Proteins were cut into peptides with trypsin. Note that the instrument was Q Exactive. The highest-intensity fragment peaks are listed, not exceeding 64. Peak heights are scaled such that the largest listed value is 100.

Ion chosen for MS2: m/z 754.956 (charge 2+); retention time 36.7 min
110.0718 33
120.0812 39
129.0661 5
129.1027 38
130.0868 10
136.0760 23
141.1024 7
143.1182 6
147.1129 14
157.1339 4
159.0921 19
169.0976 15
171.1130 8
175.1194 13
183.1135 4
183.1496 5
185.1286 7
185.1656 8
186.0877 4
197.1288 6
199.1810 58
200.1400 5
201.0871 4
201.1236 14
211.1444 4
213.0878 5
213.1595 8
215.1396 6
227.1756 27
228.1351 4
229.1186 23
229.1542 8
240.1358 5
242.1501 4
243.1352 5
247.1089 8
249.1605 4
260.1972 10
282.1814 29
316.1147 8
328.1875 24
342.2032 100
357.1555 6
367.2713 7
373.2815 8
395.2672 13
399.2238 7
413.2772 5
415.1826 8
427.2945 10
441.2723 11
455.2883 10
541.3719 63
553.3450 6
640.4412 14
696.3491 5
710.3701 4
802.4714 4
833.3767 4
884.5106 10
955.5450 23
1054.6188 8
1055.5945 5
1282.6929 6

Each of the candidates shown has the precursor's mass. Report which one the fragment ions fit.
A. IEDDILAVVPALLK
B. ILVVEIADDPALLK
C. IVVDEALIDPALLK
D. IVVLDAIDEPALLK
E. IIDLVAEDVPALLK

Option E, IIDLVAEDVPALLK.

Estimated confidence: 99%
Peaks accounted for: 342.20 [b(3)] | 541.37 [y(5)] | 199.18 [a(2)] | 129.10 [y(1)-18] | 282.18 [PAL internal] | 227.18 [b(2)] | 328.19 [DLV internal] | 229.12 [ID internal] | 955.55 [y(9)] | 169.10 [PA internal] | 640.44 [y(6)] | 147.11 [y(1)] | 201.12 [ID-28 internal] | 395.27 [PALL internal] | 441.27 [IDLV internal] | 130.09 [y(1)-17] | 455.29 [b(4)] | 427.29 [y(4)-17] | 884.51 [y(8)] | 260.20 [y(2)] | 185.17 [LV-28 internal] | 415.18 [VAED internal] | 373.28 [y(3)] | 1054.62 [y(10)] | 316.11 [AED internal] | 171.11 [VA internal] | 213.16 [LV internal] | 141.10 [PA-28 internal] | 399.22 [DLVA internal] | 185.13 [AL internal] | 143.12 [VA-28 internal] | 197.13 [VP internal] | 201.09 [AE internal] | 157.13 [AL-28 internal]